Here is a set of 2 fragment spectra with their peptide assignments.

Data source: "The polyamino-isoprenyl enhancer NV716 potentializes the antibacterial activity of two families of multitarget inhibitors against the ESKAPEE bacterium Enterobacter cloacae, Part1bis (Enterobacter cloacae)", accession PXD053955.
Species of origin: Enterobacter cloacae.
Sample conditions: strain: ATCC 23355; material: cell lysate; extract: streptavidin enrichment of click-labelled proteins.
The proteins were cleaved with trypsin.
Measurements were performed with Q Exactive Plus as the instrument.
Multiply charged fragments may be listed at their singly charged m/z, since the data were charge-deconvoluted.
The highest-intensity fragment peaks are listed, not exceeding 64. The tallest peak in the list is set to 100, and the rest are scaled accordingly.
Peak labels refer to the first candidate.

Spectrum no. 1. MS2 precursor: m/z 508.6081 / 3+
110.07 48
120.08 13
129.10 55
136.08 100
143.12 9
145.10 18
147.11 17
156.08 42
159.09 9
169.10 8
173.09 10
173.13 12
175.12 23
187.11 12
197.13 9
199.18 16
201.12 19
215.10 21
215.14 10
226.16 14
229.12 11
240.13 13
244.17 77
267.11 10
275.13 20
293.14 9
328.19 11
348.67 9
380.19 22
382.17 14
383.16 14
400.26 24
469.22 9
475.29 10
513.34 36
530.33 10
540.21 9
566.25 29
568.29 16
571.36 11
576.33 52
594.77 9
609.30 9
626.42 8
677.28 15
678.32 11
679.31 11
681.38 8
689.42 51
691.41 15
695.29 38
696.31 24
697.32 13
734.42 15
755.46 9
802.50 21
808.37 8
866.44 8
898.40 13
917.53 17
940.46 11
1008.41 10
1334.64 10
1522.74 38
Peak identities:
- y1, 147.11
- y2, 244.17
- y4, 400.26
- y5, 513.34
- y6, 626.42
- y7, 755.46
- b7, 898.40
- y1-18, 129.10
- y2-18, 226.16
- imm. Y, 136.08
Putative peptide: AKQDYYEILGVPK, probability 0.99
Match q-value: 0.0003; From protein: Chaperone protein DnaJ (dnaJ, A0A7H8U950); Residues: 2-14; Order not shown by the fragments: A1-Y6, G10-V11

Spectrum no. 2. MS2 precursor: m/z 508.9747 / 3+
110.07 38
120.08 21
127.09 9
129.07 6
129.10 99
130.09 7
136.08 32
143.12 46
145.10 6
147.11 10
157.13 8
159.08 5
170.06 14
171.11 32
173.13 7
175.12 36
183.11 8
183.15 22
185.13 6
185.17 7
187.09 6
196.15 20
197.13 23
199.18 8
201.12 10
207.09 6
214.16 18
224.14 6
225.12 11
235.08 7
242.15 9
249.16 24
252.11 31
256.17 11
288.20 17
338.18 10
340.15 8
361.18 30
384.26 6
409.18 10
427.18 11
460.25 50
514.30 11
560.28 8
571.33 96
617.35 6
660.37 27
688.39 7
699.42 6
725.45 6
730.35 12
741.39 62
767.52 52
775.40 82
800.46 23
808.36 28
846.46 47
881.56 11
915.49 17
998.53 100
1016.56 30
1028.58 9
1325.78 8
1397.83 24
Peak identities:
- y1, 175.12
- y2, 288.20
- y4, 514.30
- y5, 571.33
- y6, 699.42
- y7, 800.46
- y8, 915.49
- y9, 1028.58
- y12, 1325.78
- b4, 384.26
- b7, 725.45
- b2-17, 183.11
- b3-18(2+), 127.09
Putative peptide: KAAILLDTKGPEIR, probability 0.99
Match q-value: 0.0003; Order not shown by the fragments: K1-A2, A3-I4, P11-E12